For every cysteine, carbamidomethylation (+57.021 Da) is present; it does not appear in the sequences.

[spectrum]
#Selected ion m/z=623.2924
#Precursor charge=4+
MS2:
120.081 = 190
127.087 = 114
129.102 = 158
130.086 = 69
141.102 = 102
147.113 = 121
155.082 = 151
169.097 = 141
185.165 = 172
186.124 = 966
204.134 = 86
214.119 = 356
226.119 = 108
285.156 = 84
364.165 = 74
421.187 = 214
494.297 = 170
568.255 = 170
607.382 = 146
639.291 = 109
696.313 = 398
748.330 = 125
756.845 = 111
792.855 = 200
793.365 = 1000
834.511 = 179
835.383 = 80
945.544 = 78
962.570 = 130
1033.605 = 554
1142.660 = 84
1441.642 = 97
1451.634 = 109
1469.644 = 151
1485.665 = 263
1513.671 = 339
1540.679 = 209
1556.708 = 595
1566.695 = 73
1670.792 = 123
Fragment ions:
120.081,imm F
129.102,y1-H2O
130.086,y1-NH3
147.113,y1
185.165,a2
186.124,y2-H2O
204.134,y2
226.119,int(PGA)
285.156,int(VQG)
364.165,y3
421.187,y4
568.255,y5
639.291,y6
696.313,y7
793.365,y8
1485.665,a14
1513.671,b14
1566.695,b15-H2O
Sequences that fit:
- VLDSLFPCVQGGTTAIPGAFGCGK with a calcium ion in place of two protons (+37.947 Da) (unlocalised) [40%]
- other [60%]

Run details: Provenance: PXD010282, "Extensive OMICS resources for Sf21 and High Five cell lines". The study covers Spodoptera frugiperda and Trichoplusia ni. The sample: strain: Sf21; material: cells; extract: tryptic peptides, high pH reversed-phase prefractionated; method: MaxQuant Andromeda peak list, HCD FTMS. Enzyme used for proteolysis: trypsin. These are deconvoluted peaks, so an ion of higher charge, the precursor included, can appear at its 1+ m/z.